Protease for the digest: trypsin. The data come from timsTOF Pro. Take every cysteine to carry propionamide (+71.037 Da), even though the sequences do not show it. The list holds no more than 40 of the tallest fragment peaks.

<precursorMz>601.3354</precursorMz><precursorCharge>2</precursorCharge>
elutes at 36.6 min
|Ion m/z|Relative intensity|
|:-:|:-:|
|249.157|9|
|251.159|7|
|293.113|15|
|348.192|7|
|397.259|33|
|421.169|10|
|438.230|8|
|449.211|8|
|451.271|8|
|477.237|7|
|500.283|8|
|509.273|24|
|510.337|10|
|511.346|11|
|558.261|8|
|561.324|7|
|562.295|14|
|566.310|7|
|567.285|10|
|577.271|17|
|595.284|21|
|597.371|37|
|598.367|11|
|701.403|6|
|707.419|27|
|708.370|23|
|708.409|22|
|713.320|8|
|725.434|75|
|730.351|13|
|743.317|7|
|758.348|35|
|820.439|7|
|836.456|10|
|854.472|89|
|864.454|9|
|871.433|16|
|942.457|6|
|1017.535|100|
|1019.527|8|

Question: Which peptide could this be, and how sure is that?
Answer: ALYEQSLHIK
Certainty: high, 99%

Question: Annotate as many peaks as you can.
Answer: y3 +HIK at 397.26 | y4 +L at 510.34 | y5 +S at 597.37 | y6 +Q at 725.43 | y7 +E at 854.47 | y8 +Y at 1017.54 | y8²⁺ at 509.27 | b3 +ALY at 348.19 | b4 +E at 477.24 | b8 at 942.46 | y6-H2O at 707.42 | y6-NH3 at 708.41 | y7-H2O at 836.46 | internal-YE at 293.11 | internal-YEQ at 421.17

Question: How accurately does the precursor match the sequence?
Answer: The calculated m/z equals 601.3324; accordingly, the error equals +5.0 ppm.